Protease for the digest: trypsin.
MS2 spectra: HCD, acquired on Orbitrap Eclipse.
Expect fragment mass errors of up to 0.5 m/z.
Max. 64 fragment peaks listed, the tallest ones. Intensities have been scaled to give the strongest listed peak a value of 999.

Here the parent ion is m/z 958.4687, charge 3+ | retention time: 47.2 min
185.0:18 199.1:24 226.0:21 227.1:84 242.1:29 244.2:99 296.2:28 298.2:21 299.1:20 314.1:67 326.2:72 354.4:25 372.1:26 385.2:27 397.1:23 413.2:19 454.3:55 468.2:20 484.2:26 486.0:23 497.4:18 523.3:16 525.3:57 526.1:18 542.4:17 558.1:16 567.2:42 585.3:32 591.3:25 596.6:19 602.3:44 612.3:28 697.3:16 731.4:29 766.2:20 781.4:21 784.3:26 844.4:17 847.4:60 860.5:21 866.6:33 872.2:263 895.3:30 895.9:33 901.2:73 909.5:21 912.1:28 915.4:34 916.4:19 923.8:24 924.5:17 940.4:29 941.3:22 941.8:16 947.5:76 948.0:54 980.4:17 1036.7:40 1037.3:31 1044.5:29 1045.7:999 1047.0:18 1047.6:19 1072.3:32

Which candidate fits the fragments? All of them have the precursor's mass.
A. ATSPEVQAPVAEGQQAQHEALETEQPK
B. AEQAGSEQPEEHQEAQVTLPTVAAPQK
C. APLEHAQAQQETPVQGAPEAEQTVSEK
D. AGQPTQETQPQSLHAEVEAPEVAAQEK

(A)
b and y ions with a match: 17 for A, 4 for B, 1 for C and 2 for D.

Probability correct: 99%
Marked peaks:
ion	m/z
y(19)^2	1045.7
y(24)^3	872.2
y(2)	244.2
y(2)-NH3	227.1
y(17)^2	947.5
y(5)	602.3
y(9)	1044.5
y(6)	731.4
y(16)^2	912.1
y(4)-NH3	484.2
b(8)	784.3